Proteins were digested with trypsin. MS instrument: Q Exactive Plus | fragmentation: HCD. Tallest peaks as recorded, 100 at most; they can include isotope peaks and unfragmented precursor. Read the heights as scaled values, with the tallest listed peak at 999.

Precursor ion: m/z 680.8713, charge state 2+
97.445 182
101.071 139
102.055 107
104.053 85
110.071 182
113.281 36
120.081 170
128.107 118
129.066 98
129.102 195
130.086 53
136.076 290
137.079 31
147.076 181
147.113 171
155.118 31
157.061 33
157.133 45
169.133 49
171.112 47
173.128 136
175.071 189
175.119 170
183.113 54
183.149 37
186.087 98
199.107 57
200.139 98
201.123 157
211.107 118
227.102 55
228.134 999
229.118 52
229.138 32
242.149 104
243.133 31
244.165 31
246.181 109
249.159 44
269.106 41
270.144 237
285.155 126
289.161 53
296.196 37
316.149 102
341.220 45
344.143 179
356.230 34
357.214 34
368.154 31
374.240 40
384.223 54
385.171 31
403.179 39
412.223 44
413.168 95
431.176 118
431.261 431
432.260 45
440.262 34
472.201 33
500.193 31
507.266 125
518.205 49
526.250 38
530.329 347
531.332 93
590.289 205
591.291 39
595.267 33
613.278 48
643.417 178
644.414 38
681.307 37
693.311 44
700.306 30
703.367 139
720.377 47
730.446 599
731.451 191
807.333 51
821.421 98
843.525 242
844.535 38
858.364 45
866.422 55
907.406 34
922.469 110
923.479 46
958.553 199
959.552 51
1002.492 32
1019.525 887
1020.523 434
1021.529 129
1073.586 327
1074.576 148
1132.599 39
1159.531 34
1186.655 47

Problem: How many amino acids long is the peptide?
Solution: It contains 13 residues.

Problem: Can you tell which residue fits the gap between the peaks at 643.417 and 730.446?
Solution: A difference of 87.029 is observed; it matches serine (S), residue mass 87.032.

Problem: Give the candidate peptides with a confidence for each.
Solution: SSLDDLSIVGQVK (high)

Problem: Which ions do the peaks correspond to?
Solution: y1+ (147.113), y2+ (246.181), y3+ (374.240), y4+ (431.261), y5+ (530.329), y6+ (643.417), y7+ (730.446), y8+ (843.525), y9+ (958.553), y10+ (1073.586), y11+ (1186.655), b2+ (175.071), b4+ (403.179), b5+ (518.205), y1-H2O+ (129.102), y1-NH3+ (130.086), y3-H2O+ (356.230), y3-NH3+ (357.214), b2-H2O+ (157.061), b3-H2O+ (270.144), b4-H2O+ (385.171), b5-H2O+ (500.193), b6-H2O+ (613.278), b7-H2O+ (700.306), a2+ (147.076), int. VGQ (285.155), int. SLD (316.149), int. LDD (344.143), int. VGQV (384.223), int. SLDD (431.176), imm(Q) (101.071), y4+ isotope (432.260), y5+ isotope (531.332), y7+ isotope (731.451), y8+ isotope (844.535), y9+ isotope (959.552)

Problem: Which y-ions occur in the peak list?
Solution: y1, y2, y3, y4, y5, y6, y7, y8, y9, y10 and y11.

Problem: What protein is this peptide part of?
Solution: Monoacylglycerol lipase ABHD6 (Abhd6, Q8R2Y0), residues 114 to 126.

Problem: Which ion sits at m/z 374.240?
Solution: m/z 374.240, ion y3+, the last 3 residues (QVK), charge 1+.